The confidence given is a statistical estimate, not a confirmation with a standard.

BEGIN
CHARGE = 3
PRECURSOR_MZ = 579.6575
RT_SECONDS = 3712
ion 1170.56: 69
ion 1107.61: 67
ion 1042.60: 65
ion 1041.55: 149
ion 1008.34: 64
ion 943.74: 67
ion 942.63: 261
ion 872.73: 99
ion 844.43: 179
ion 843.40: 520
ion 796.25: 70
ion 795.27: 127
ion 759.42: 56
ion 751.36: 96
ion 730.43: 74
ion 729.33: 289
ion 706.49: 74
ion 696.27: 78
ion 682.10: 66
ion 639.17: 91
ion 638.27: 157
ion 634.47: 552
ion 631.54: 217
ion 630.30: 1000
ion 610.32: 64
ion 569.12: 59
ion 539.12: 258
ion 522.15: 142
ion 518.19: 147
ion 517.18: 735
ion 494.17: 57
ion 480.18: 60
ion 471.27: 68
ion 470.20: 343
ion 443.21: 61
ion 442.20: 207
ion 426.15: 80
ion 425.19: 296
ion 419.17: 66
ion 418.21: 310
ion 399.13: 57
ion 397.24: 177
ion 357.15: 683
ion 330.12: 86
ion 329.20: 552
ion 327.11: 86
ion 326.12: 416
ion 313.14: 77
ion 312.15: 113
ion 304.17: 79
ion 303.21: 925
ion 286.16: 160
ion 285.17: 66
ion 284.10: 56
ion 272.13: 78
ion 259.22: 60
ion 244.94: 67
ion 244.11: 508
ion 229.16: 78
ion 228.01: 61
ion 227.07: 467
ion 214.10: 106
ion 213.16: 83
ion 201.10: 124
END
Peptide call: AGDIIPEVVNVLVDQR
P(correct): 99%
PTMs: none; Error: +2.2 ppm; Share of listed intensity explained: 60%; Bonds covered: 12 of 15; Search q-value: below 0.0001; From protein: DNA ligase (ligA, O31498); Residues: 376-391; Protein's organism: Bacillus subtilis; Neutral mass: 1735.951 Da; Residues the ladder does not order: A1-D3, Q15-R16
Annotation: 244.11 [b(3)], 259.22 [y(4)^2+], 285.17 [y(2)-18], 286.16 [y(2)-17], 303.21 [y(2)], 357.15 [b(4)], 418.21 [y(3)], 419.17 [y(3) iso1], 442.20 [a(5)], 470.20 [b(5)], 471.27 [b(5) iso1], 517.18 [y(4)], 518.19 [y(4) iso1], 630.30 [y(5)], 634.47 [y(11)^2+], 696.27 [b(7)], 729.33 [y(6)], 730.43 [y(6) iso1], 795.27 [b(8)], 796.25 [b(8) iso1], 843.40 [y(7)], 844.43 [y(7) iso1], 1008.34 [b(10)], 1041.55 [y(9)], 1042.60 [y(9) iso1], 1107.61 [b(11)], 1170.56 [y(10)]

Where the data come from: The sample was sourced from Bacillus subtilis subsp. subtilis NCIB 3610 = ATCC 6051 = DSM 10. Sample details: strain: NCIB 3610; material: pellicle biofilm cells; time: 28 h. Proteolysis was carried out with trypsin. The fragmentation method was HCD. MS2 resolution: low (0.5 m/z tolerance).